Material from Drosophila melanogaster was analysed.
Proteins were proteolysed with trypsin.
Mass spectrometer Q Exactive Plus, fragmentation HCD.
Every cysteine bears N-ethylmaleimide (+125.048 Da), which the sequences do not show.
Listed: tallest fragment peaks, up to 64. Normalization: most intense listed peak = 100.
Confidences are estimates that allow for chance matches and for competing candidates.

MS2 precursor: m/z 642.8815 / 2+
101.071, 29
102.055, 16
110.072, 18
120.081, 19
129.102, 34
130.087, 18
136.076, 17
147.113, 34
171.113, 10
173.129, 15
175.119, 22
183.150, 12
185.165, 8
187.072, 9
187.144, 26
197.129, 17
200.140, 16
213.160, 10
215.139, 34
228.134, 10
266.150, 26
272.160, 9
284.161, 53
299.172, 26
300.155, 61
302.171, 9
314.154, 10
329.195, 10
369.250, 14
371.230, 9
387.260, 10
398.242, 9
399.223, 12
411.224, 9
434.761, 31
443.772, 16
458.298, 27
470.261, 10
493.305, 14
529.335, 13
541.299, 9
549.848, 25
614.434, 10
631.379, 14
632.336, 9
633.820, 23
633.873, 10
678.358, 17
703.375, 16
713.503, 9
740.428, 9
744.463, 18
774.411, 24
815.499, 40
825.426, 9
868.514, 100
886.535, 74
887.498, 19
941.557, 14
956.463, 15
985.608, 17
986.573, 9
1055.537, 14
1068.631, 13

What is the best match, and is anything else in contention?
ADLVAAIKENLK
ID confidence: almost certain

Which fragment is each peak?
886.535 (y8), 300.155 (b3), 815.499 (y7), 129.102 (y1-H2O), 147.113 (y1), 549.848 (y10^2+), 744.463 (y6), 130.087 (y1-NH3), 985.608 (y9), 443.772 (y8^2+), 102.055 (E immonium), 200.140 (NL-CO internal), 631.379 (y5), 493.305 (y9^2+), 399.223 (b4), 213.160 (LV internal), 633.873 (prec-H2O^2+), 228.134 (NL internal), 470.261 (b5), 171.113 (VA internal), 371.230 (a4), 187.072 (b2), 541.299 (b6), 272.160 (a3), 185.165 (LV-CO internal)
Probably mixed in: QTVMFSATFPR (2+, m/z 642.83): 175.119 (y1), 678.358 (y6), 825.426 (y7), 956.463 (y8), 1055.537 (y9)